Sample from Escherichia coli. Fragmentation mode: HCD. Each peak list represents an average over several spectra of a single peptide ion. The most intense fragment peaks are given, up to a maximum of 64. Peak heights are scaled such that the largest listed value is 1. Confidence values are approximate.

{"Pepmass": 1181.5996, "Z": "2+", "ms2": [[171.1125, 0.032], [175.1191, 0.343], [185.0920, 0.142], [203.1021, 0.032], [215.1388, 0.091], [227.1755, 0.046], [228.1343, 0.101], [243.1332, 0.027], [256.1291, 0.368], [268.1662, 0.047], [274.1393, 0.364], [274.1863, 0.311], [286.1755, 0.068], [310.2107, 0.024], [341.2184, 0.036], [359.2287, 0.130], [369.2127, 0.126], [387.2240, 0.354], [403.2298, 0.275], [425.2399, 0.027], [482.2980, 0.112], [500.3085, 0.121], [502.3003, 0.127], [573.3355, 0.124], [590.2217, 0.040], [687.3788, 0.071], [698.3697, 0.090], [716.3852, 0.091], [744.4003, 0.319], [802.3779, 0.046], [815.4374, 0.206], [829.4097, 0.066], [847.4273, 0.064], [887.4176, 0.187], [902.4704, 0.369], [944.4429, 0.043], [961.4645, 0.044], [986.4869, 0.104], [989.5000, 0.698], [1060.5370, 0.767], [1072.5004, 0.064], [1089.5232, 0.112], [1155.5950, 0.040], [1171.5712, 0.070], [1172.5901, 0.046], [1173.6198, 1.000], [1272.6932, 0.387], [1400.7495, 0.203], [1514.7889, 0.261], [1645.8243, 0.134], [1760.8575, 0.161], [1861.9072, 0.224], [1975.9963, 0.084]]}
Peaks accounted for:
175.1191,y1
274.1863,y2
403.2298,y3
502.3003,y4
573.3355,y5
687.3788,y6
744.4003,y7
815.4374,y8
902.4704,y9
989.5000,y10
1060.5370,y11
1173.6198,y12
1272.6932,y13
1400.7495,y14
203.1021,b2
274.1393,b3
387.2240,b4
500.3085,b5
716.3852,b7
847.4273,b8
185.0920,b2-18
256.1291,b3-18
369.2127,b4-18
482.2980,b5-18
698.3697,b7-18
829.4097,b8-18
944.4429,b9-18
1072.5004,b10-18
1171.5712,b11-18
359.2287,a4
1172.5901,prec-18(2+)
171.1125,int(AV)
215.1388,int(LT)
227.1755,int(LL)
228.1343,int(QV)
268.1662,int(TAL-18)
286.1755,int(TAL)
341.2184,int(QVL)
First choice: TTALLTDMN(deam)QVLASSAGNAVEVR
Chance of being right: 0.99
Calculated mass: 2361.1846 Da | Intensity explained: 84% | Cleavages seen: 20 of 22 | Protein match: Thymidine phosphorylase (deoA, P07650) | Residues: 235-257 | Residues the ladder does not order: T6-D7